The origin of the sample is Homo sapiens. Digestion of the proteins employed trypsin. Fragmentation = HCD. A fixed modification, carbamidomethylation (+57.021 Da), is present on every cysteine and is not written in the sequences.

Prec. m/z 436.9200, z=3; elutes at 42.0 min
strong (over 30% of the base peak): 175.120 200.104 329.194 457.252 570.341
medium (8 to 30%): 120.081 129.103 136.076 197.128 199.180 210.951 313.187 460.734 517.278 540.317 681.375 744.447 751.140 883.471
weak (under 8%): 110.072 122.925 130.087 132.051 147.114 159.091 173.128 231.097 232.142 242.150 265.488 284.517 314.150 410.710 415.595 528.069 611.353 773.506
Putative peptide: AQLLGGAQLQPGR [secure]
Intensity explained: 62%
Bonds covered: 10 of 12
Protein: Protein PAT1 homolog 1 (PATL1, Q86TB9)
Order not fixed by the main ion series: A1-Q2
Ion assignments: y1 at 175.120; y2 at 232.142; y3 at 329.194; y4 at 457.252; y5 at 570.341; y9 at 883.471; b2 at 200.104; b3 at 313.187; b6 at 540.317; b7 at 611.353; y6-NH3 at 681.375; QL internal at 242.150; GGAQ internal at 314.150